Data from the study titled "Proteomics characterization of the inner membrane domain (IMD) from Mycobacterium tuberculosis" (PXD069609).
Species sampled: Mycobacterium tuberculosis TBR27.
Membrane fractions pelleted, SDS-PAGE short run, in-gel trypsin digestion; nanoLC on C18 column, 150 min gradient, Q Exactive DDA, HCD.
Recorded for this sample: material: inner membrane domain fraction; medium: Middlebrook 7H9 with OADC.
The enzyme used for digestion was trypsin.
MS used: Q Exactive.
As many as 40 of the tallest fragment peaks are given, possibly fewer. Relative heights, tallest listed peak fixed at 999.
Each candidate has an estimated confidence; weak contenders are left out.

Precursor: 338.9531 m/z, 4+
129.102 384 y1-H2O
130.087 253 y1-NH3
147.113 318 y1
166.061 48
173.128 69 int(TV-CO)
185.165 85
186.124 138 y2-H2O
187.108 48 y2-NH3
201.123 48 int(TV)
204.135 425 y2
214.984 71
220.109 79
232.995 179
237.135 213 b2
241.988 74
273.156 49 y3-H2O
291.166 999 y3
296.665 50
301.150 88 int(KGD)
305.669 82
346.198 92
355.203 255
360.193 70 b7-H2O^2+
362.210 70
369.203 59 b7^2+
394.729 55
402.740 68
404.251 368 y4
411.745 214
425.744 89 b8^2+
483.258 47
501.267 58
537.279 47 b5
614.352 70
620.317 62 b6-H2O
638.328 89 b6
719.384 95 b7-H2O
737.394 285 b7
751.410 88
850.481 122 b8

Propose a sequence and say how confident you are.
- VHKGDTVLVISGK (prob. 99%)

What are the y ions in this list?
y1, y2, y3 and y4.

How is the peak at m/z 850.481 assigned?
m/z 850.481 corresponds to b8, i.e. the first 8 residues (VHKGDTVL), charge 1+.